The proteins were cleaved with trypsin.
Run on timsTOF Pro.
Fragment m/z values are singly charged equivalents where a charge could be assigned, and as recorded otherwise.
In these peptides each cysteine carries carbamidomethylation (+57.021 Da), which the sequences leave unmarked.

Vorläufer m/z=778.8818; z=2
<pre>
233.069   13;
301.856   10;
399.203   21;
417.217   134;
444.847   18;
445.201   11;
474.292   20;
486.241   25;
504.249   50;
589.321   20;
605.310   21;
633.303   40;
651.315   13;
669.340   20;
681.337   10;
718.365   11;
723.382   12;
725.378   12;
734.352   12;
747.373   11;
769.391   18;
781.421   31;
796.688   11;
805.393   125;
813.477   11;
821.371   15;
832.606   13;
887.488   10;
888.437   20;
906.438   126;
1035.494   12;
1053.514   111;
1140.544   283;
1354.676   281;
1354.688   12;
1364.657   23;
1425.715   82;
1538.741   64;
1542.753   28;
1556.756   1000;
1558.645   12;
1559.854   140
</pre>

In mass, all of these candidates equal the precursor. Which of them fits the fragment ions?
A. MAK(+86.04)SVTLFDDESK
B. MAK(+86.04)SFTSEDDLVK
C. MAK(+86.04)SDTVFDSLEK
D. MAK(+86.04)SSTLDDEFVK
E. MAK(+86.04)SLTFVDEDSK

Final answer: B, MAK(+86.04)SFTSEDDLVK. Matched b and y ions stand at 6 for A, 12 for B, 6 for C, 6 for D and 6 for E.

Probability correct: 90%
Ion assignments:
  474.292 y4
  589.321 y5
  718.365 y6
  805.393 y7
  906.438 y8
  1053.514 y9
  1140.544 y10
  1354.676 y11
  1425.715 y12
  417.217 b3
  504.249 b4
  651.315 b5
  888.437 y8-18
  1035.494 y9-18
  399.203 b3-18
  486.241 b4-18
  633.303 b5-18
  734.352 b6-18
  1556.756 precursor